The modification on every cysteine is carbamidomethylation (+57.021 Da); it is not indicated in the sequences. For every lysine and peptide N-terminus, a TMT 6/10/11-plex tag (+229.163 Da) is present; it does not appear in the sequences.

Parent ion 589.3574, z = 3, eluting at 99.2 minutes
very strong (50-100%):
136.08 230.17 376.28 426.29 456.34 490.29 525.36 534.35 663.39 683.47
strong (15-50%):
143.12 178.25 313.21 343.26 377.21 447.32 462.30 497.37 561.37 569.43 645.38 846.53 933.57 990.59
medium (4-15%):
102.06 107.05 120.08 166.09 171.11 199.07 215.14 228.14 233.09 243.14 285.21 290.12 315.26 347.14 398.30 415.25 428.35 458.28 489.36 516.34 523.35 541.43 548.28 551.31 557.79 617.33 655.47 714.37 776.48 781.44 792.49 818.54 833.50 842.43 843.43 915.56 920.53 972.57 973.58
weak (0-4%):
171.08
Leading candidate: IIINYSGLESAK, firm, 99%
Modified residues: only the fixed ones | Formula: C75[13C]8H138N16[15N]2O23 | Monoisotopic mass: 1765.0391 Da | Error: +6.4 ppm | Share of listed intensity explained: 65% | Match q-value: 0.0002 | Species: Desulfitobacterium hafniense
What each peak is: 102.06: immonium E | 136.08: immonium Y | 143.12: int GL-CO | 171.11: int GL | 215.14: int LE-CO | 228.14: int IN | 230.17: tag ion | 243.14: int LE | 315.26: a1 | 343.26: b1 | 376.28: y1 | 428.35: a2 | 447.32: y2 | 456.34: b2 | 516.34: y3-H2O | 534.35: y3 | 541.43: a3 | 569.43: b3 | 645.38: y4-H2O | 655.47: a4 | 663.39: y4 | 683.47: b4 | 776.48: y5 | 818.54: a5 | 833.50: y6 | 846.53: b5 | 915.56: b6-H2O | 920.53: y7 | 933.57: b6 | 972.57: b7-H2O | 973.58: b7-H2O isotope | 990.59: b7

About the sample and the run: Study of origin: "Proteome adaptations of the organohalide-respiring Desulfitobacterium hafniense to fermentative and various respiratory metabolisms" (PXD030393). Species of origin: Desulfitobacterium hafniense DCB-2. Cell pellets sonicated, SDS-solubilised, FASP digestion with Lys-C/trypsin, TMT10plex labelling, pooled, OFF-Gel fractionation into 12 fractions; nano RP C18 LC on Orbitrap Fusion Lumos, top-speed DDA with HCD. Experimental condition: strain: DCB-2; material: cells; extract: OFF-Gel peptide fraction; fraction: 07. Enzymatic digestion was performed using trypsin. Which instrument and fragmentation? Orbitrap Fusion Lumos and HCD.